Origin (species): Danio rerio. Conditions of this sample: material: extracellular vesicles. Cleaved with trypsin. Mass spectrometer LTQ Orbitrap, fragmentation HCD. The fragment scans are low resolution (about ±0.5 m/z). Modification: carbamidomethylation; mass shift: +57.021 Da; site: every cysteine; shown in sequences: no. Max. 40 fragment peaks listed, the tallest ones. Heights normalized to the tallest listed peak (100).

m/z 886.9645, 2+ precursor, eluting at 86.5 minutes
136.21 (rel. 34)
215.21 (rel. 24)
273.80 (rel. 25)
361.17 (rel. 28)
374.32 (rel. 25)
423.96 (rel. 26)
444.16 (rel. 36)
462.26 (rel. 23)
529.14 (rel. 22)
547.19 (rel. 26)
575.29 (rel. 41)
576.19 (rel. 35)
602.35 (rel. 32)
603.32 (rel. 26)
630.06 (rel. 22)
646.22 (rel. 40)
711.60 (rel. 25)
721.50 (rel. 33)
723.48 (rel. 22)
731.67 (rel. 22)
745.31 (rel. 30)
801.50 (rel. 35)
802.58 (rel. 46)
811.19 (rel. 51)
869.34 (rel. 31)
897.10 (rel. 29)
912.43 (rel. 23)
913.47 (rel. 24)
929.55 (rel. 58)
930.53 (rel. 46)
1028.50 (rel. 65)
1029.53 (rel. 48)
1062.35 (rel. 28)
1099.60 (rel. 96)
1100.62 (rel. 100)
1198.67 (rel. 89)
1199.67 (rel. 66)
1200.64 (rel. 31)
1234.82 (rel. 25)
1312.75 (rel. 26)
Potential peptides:
  VDSCIVAVQAQIDNIK, 99%
Intensity explained: 47% | Backbone bonds with an ion: 9 of 15 | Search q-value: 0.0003 | Protein match: Reticulon (rtn2a, A0A8M2B4B6) | Location: 410-425 | Protein's organism: Danio rerio | Order not fixed by the main ion series: V1-D2, S3-C4, A10-Q11, I12-D13, N14-K16
Fragment matches: 374.32 = y_3+ | 602.35 = y_5+ | 801.50 = y_7+ | 929.55 = y_8+ | 1028.50 = y_9+ | 1099.60 = y_10+ | 1198.67 = y_11+ | 215.21 = b_2+ | 462.26 = b_4+ | 575.29 = b_5+ | 745.31 = b_7+ | 912.43 = y_8-NH3+ | 444.16 = b_4-H2O+ | 547.19 = a_5+ | 1029.53 = y_9+ M+1 | 1199.67 = y_11+ M+1